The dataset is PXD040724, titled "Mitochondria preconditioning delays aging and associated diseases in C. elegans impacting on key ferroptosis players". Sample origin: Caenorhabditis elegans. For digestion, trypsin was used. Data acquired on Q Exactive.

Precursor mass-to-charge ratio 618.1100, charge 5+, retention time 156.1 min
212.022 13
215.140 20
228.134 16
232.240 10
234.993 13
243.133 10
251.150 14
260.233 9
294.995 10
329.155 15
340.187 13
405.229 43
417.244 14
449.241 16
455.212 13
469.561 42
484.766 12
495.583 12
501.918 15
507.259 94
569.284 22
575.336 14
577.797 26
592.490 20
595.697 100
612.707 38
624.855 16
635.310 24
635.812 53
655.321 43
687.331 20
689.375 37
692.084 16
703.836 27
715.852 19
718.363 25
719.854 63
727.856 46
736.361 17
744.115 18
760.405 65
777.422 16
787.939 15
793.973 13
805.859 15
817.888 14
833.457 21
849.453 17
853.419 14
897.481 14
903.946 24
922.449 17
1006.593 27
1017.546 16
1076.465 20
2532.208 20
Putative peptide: LPLEDDKLNELTADLHDWAHANGLVMR (98%)
Modified residues: none; Chemical formula: C135H212N38O43S; Monoisotopic mass: 3085.5291 Da; Precursor error: -5.0 ppm; Explained intensity: 40%; Bonds covered: 13 of 26; Protein: Glutathione synthetase (gss-1, Q21549); Protein positions: 16-42; Species: Caenorhabditis elegans; Measured neutral mass: 3085.514 Da; Order not shown by the fragments: L1-L11, G23-L24, V25-R27
Assignments: y(4)-17(2+) (251.15) | internal PLE (340.19) | y(3) (405.23) | y(8)(2+) (449.24) | internal PLED (455.21) | y(12)(3+) (469.56) | y(9)(2+) (484.77) | y(13)(3+) (507.26) | y(15)(3+) (569.28) | y(5) (575.34) | y(10)(2+) (577.80) | y(11)(2+) (635.31) | y(6) (689.38) | y(12)(2+) (703.84) | b(13)-17(2+) (718.36) | y(7) (760.41) | y(14)(2+) (817.89) | y(15)(2+) (853.42) | y(8) (897.48) | y(16)(2+) (903.95)